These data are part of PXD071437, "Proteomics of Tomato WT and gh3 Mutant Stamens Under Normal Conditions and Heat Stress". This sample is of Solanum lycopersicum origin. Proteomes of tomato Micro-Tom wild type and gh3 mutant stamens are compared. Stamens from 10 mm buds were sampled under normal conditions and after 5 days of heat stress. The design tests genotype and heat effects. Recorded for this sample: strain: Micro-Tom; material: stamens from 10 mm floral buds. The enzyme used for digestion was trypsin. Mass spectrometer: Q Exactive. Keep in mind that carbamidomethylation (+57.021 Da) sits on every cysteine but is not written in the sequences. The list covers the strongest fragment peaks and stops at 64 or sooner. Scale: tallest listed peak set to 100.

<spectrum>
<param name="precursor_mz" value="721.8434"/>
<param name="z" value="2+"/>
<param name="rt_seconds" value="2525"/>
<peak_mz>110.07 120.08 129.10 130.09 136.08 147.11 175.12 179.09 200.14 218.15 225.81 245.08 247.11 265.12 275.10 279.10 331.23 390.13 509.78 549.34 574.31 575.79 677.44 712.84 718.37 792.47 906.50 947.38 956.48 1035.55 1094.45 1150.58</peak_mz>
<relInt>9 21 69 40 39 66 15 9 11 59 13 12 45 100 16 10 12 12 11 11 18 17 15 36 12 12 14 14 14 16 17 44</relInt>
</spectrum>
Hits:
  EYDENDKAFLAK: confident
Modified residues: none | Chemical formula: C64H95N15O23 | Precursor mass error: -0.2 ppm | Intensity explained: 82% | Bonds covered: 9 of 11 | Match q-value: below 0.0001 | Organism: Solanum lycopersicum | Order taken from the database: E1-Y2, A8-F9
Marked peaks:
y1: 147.11
y2: 218.15
y3: 331.23
y5: 549.34
y6: 677.44
y7: 792.47
y8: 906.50
y9: 1035.55
y10: 1150.58
y10^2: 575.79
y1-H2O: 129.10
y1-NH3: 130.09
y2-H2O: 200.14
b2-H2O: 275.10
b3-H2O: 390.13
b8-H2O: 947.38
b9-H2O: 1094.45
a2: 265.12
parent-H2O^2: 712.84
int(DE): 245.08
int(YD): 279.10
Imm-F: 120.08
Imm-Y: 136.08